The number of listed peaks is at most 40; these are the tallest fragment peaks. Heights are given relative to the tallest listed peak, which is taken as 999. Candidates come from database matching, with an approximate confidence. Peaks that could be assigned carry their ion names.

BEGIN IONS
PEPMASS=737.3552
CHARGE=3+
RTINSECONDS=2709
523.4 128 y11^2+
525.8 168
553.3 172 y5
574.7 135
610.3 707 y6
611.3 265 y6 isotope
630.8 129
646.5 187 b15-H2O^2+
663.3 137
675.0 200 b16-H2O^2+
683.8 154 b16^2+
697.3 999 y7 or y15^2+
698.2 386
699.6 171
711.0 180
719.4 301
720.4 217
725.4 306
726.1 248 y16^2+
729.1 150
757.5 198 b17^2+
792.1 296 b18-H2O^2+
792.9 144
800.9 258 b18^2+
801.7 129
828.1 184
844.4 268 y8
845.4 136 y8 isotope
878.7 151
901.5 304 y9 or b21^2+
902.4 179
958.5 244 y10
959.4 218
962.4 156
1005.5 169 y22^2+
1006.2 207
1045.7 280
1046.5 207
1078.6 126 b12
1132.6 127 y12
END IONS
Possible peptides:
1. ISSSKGSIGGGFSSGGFSGGSFSR (prob. 45%)
2. ISSSKGSLGGGFSSGGFSGGSFSR (prob. 45%)

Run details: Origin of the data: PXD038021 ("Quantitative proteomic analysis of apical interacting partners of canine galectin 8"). Origin (species): Canis lupus familiaris. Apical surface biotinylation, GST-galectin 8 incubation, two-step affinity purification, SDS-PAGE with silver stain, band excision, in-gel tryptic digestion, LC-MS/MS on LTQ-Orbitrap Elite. Recorded for this sample: treatment: GST-galectin 8 pull-down; extract: apical biotinylation and two-step affinity purification. The digesting enzyme was trypsin. These are CID spectra acquired on LTQ Orbitrap Elite. The fragment scans are low resolution (about ±0.5 m/z).